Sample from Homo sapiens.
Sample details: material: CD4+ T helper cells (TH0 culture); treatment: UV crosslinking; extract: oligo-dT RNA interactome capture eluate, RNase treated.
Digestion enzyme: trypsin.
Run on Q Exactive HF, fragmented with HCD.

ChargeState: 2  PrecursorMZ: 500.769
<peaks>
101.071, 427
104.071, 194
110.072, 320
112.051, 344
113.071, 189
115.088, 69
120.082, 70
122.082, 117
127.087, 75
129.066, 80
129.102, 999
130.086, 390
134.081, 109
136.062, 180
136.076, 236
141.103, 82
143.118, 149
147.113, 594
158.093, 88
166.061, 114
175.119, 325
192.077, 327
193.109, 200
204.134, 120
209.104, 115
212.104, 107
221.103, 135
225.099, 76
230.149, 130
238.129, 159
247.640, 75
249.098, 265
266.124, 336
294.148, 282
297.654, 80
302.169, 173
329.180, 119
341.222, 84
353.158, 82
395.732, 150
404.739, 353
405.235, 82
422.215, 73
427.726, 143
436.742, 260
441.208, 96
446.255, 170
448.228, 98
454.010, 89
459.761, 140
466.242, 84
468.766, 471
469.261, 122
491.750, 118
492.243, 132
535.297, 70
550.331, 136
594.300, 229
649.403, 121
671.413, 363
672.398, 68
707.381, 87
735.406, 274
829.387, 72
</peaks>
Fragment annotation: y1 +K 147.113, y2 +M[Oxidation] 294.148, y4 +QI 535.297, y6 +SI 735.406, y7^2 +H 436.742, b1 +[Carbamidomethyl]-A 129.066, b2 +H 266.124, b3 +S 353.158, b4 +I 466.242, b5 +Q 594.300, b5^2 297.654, b6 +I 707.381, y1-H2O 129.102, y1-NH3 130.086, y2-CH4SO 230.149, y6-CH4SO 671.413, y7-CH4SO^2 404.739, y7-H2O^2 427.726, b4-H2O 448.228, a1 101.071, a2 238.129, p-CH4SO^2 468.766, internal-SIQ 329.180, Imm-H 110.072
Proposed peptide: [Carbamidomethyl]-AHSIQIM[Oxidation]K
P(correct): 65%
Runners-up: AH[Carbamidomethyl]SIQIM[Oxidation]K [25%]; other [10%]
Too few site-determining ions to place the modification firmly.
Protein's organism: Homo sapiens